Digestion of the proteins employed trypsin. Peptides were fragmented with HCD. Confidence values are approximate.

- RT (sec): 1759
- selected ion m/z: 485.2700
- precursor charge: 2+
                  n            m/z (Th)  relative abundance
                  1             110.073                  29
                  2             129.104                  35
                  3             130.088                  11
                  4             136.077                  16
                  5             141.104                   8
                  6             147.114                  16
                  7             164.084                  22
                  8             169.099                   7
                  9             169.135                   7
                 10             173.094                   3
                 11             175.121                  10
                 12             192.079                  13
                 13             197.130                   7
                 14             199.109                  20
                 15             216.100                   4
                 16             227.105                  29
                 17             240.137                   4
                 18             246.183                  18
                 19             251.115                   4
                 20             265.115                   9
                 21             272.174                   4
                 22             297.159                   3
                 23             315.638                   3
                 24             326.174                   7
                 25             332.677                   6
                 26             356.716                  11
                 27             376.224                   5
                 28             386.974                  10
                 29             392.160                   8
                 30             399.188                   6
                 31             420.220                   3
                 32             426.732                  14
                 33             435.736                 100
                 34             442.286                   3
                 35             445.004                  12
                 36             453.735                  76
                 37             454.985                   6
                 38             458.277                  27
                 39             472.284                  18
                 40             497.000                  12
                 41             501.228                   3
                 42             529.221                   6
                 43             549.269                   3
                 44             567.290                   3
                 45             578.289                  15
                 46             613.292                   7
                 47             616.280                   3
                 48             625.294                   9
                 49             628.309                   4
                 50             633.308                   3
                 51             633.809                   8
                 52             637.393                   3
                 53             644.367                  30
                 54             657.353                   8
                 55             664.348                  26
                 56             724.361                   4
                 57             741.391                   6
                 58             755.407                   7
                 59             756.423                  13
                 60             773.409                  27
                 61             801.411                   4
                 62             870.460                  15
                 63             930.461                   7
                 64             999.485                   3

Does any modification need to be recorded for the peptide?
Negative.

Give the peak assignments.
147.114 is y1 +K; 246.183 is y2 +V; 472.284 is y4 +PE; 644.367 is y6 +TA; 773.409 is y7 +E; 870.460 is y8 +P; 435.736 is y8^2; 197.130 is b2 +VP; 326.174 is b3 +E; 724.361 is b7; 129.104 is y1-18; 130.088 is y1-17; 755.407 is y7-18; 426.732 is y8-18^2; 169.135 is a2; 399.188 is internal-PETA

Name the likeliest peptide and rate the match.
VPETAPEVK (prob. 99%)